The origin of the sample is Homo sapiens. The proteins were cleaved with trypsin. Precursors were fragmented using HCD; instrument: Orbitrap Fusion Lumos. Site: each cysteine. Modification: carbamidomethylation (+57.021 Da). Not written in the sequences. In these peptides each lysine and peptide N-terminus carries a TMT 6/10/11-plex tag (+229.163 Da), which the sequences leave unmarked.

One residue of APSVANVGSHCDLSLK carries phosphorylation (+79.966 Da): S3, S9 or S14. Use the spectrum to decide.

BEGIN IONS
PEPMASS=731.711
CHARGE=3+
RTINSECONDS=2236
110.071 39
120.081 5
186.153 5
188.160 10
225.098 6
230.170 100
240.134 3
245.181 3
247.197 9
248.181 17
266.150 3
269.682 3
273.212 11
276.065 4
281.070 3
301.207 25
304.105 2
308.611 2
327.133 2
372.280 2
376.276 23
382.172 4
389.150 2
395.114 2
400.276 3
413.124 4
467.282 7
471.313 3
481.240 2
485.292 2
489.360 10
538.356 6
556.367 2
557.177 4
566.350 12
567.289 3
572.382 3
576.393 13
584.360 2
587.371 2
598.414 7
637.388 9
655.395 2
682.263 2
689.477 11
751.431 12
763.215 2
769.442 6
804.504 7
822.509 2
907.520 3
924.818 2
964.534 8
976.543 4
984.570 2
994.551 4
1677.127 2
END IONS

The ions y3 at 576.393, y4 at 689.477 and y6 at 964.534 fit S9 and not S14. Putting the modification on S9 matches b4 at 584.360, b5 at 655.395 and b6 at 769.442; putting it on S3 does not. The site is S9: APSVANVGS(+79.97)HCDLSLK.

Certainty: probable
Fragment ions: tag ion at 230.170; immonium H at 110.071; b1 at 301.207; y1 at 376.276; y3 at 576.393; b6-H2O at 751.431; b4-H2O at 566.350; a1 at 273.212; y4 at 689.477; y2 at 489.360; b5-H2O at 637.388; y6 at 964.534; b3-H2O at 467.282; y5 at 804.504; b6 at 769.442; internal HCD at 413.124; internal CD at 276.065; b9-H3PO4 at 994.551; y2 2+ at 245.181; b8-H2O at 907.520; b4 at 584.360; a4 at 556.367; internal CDL at 389.150; b5 at 655.395; b3 at 485.292